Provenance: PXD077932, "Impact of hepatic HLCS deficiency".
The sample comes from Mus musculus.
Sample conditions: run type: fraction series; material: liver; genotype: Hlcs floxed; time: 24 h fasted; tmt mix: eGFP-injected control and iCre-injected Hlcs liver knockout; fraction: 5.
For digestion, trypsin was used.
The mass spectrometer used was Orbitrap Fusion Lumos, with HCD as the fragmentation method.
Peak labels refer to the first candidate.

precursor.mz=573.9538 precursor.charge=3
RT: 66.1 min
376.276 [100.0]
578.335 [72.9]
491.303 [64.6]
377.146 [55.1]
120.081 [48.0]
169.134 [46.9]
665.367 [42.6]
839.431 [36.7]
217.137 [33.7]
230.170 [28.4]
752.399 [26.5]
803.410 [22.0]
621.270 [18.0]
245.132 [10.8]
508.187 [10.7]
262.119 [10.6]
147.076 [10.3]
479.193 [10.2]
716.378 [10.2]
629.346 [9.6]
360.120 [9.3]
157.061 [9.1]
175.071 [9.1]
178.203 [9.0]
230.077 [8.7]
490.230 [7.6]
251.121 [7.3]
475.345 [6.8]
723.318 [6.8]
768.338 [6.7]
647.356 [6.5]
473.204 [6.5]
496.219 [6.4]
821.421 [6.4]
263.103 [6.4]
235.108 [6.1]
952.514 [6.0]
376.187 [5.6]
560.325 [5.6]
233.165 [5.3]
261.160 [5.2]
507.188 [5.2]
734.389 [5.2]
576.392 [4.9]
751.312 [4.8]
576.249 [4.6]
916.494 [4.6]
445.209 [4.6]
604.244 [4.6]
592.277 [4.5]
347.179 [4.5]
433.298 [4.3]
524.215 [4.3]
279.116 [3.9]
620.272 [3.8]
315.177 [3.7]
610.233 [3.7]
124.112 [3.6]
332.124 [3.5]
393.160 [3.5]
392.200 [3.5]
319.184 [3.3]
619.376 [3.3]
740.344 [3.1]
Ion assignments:
imm(F)	120.081
SS-CO internal	147.076
SS-H2O internal	157.061
SS internal	175.071
a2	217.137
ND internal	230.077
tag ion	230.170
FL-CO internal	233.165
DF-CO internal	235.108
b2	245.132
MF-CO internal	251.121
FL internal	261.160
FN internal	262.119
DF internal	263.103
MF internal	279.116
DFL internal	376.187
y1	376.276
FND internal	377.146
b3	392.200
MFN internal	393.160
NDFL internal	490.230
y2	491.303
MFND internal	508.187
FNDF internal	524.215
y3-H2O	560.325
y3	578.335
b5-NH3	604.244
b5	621.270
y4-H2O	647.356
y4	665.367
y5-H2O	734.389
a6	740.344
b6-NH3	751.312
y5	752.399
b6	768.338
y6-H2O	821.421
y6	839.431
y7	952.514
Potential peptides:
* LMFNDFLSSSSDK(+229.16) | near certain, 99%
Formula: C73[13C]4H119N16[15N]O25S
Intensity explained: 77%
Cleavages seen: 10 of 12
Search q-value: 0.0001
Taxon: Mus musculus